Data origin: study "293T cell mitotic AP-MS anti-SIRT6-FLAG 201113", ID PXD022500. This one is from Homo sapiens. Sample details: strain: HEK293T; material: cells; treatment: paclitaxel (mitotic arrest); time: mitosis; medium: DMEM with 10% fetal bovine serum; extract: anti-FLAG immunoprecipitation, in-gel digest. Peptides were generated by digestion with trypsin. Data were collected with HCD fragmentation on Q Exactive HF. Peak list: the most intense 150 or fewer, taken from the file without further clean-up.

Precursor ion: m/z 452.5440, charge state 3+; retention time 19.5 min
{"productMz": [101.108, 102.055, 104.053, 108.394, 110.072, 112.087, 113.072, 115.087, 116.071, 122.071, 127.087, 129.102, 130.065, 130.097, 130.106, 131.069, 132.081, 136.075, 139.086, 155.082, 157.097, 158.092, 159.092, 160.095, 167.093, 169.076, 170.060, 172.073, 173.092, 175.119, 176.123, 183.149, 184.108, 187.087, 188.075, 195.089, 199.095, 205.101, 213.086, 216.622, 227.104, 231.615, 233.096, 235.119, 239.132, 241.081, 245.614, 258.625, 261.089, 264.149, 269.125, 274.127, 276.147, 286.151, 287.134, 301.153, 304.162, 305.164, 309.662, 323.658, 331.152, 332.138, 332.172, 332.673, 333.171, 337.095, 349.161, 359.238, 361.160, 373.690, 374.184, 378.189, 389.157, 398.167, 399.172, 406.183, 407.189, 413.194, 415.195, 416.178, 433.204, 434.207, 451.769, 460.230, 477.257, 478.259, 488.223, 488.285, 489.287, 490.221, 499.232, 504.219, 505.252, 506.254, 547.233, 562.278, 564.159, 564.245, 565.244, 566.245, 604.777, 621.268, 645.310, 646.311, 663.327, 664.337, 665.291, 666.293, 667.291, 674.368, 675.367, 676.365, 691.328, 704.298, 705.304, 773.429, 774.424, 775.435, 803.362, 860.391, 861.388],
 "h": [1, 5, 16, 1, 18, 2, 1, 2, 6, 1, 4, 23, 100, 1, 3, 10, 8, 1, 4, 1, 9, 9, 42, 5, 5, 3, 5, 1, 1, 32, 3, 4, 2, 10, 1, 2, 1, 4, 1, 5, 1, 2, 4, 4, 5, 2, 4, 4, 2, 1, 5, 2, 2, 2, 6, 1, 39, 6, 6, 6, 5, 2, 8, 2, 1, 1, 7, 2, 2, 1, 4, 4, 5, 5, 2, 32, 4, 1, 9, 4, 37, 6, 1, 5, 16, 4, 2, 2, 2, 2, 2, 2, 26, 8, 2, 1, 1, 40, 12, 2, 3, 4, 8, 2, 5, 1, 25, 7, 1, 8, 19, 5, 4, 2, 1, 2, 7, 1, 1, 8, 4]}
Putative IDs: {"[Carbamidomethyl]-GPHGVWTMEER": "60%", "GPH[Carbamidomethyl]GVWTMEER": "30%"}
Too few site-determining ions to place the modification firmly.
Peak labels for the first candidate: 159.092 (imm W) | 564.245 (y4) | 304.162 (y2) | 433.204 (y3) | 406.183 (b4) | 175.119 (y1) | 505.252 (b5) | 665.291 (y5) | 129.102 (int. GV-CO) | 110.072 (imm H) | 477.257 (a5) | 104.053 (imm M) | 565.244 (y4 M+1) | 157.097 (int. GV) | 158.092 (y1-NH3) | 415.195 (y3-H2O) | 506.254 (b5 M+1) | 666.293 (y5 M+1) | 349.161 (b3) | 287.134 (y2-NH3) | 305.164 (y2 M+1) | 434.207 (y3 M+1) | 160.095 (imm W M+1) | 167.093 (int. HG-CO) | 102.055 (imm E) | 331.152 (b3-H2O) | 478.259 (a5 M+1) | 407.189 (b4 M+1) | 691.328 (b6) | 235.119 (int. PH) | 205.101 (int. TM-CO) | 233.096 (int. TM) | 378.189 (a4) | 416.178 (y3-NH3) | 176.123 (y1 M+1) | 130.106 (int. GV-CO M+1) | 286.151 (y2-H2O) | 566.245 (y4 M+2) | 184.108 (a2) | 195.089 (int. HG) | 261.089 (int. ME) | 112.087 (imm R-NH3) | 667.291 (y5 M+2)